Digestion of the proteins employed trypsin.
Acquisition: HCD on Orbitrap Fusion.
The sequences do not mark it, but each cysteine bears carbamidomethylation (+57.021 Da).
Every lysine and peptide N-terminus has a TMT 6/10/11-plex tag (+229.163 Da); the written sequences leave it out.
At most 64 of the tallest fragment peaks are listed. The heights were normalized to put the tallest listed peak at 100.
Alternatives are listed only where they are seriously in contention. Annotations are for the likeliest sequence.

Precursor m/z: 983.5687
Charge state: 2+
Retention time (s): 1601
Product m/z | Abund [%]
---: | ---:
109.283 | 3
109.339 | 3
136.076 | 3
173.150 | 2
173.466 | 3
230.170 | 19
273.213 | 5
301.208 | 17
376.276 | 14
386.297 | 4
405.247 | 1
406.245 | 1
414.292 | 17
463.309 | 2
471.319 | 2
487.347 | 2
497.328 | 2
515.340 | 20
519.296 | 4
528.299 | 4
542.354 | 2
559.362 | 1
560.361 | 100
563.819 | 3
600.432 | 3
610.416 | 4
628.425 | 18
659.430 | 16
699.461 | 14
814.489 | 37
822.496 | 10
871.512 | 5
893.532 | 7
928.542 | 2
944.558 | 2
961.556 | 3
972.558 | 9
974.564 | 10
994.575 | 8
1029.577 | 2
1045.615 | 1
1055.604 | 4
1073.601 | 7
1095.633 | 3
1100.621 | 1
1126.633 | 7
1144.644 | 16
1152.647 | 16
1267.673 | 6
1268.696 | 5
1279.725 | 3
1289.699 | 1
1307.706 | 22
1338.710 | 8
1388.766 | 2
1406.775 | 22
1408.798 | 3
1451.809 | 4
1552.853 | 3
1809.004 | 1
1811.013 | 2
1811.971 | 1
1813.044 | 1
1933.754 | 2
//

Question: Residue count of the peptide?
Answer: A total of 15 residues.

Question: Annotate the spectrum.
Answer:
| m/z | ion |
|---|---|
| 376.276 | y1 +K |
| 463.309 | y2 +S |
| 560.361 | y3 +P |
| 659.430 | y4 +V |
| 822.496 | y5 +Y |
| 893.532 | y6 +A |
| 994.575 | y7 +T |
| 1095.633 | y8 +T |
| 1152.647 | y9 +G |
| 1267.673 | y10 +D |
| 1338.710 | y11 +A |
| 1451.809 | y12 +L |
| 1552.853 | y13 +T |
| 301.208 | b1 +A |
| 414.292 | b2 +L |
| 515.340 | b3 +T |
| 628.425 | b4 +L |
| 699.461 | b5 +A |
| 814.489 | b6 +D |
| 871.512 | b7 +G |
| 972.558 | b8 +T |
| 1073.601 | b9 +T |
| 1144.644 | b10 +A |
| 1307.706 | b11 +Y |
| 1406.775 | b12 +V |
| 542.354 | y3-H2O |
| 497.328 | b3-H2O |
| 610.416 | b4-H2O |
| 1055.604 | b9-H2O |
| 1126.633 | b10-H2O |
| 1289.699 | b11-H2O |
| 1388.766 | b12-H2O |
| 273.213 | a1 |
| 386.297 | a2 |
| 487.347 | a3 |
| 600.432 | a4 |
| 944.558 | a8 |
| 1045.615 | a9 |
| 974.564 | precursor-H2O 2+ |
| 136.076 | Y immonium |
| 230.170 | cleaved tag |

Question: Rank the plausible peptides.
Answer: ALTLADGTTAYVPSK
Posterior probability: 99%

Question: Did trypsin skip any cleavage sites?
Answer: Zero missed sites.

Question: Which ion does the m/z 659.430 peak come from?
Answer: The identity of the m/z 659.430 peak is y4: the last 4 residues (VPSK), charge 1+.

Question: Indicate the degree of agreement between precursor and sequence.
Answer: Calculation gives m/z 983.5667, hence an error of +2.0 ppm.